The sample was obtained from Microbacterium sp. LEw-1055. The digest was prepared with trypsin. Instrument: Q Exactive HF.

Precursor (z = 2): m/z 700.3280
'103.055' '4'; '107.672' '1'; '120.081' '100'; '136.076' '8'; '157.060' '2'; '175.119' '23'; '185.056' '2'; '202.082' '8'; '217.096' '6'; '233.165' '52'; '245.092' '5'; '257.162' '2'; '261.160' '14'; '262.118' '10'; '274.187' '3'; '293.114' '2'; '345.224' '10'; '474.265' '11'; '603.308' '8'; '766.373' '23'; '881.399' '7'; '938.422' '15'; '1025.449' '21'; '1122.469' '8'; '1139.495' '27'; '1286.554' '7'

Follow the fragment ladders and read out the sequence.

Precursor: m/z 700.3280; charge: 2+; neutral mass: 1398.641 Da.

y series, C-terminal end first, starting from the mass of water plus a proton (19.018):
y1 175.119: +156.101 = R
y2 274.187: +99.068 = V
y3 345.224: +71.037 = A
y4 474.265: +129.041 = E
y5 603.308: +129.043 = E
y6 766.373: +163.065 = Y
y7 881.399: +115.026 = D
y8 938.422: +57.023 = G
y9 1025.449: +87.027 = S
y10 1139.495: +114.046 = N
y11 1286.554: +147.059 = F
Gap from the last y ion to MH+: 113.09 = L/I

The match is the peptide IFNSGDYEEAVR. Its calculated mass is 1398.642 Da. The masses do not tell L from I, so that choice is not read from the ladders.

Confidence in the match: 99%
Peak identities:
- y1, 175.119
- y2, 274.187
- y3, 345.224
- y4, 474.265
- y5, 603.308
- y6, 766.373
- y7, 881.399
- y8, 938.422
- y9, 1025.449
- y10, 1139.495
- y11, 1286.554
- b2, 261.160
- y2-NH3, 257.162
- y10-NH3, 1122.469
- a2, 233.165
- internal-NS, 202.082
- internal-FN, 262.118
- internal-YE, 293.114
- immonium F, 120.081
- immonium Y, 136.076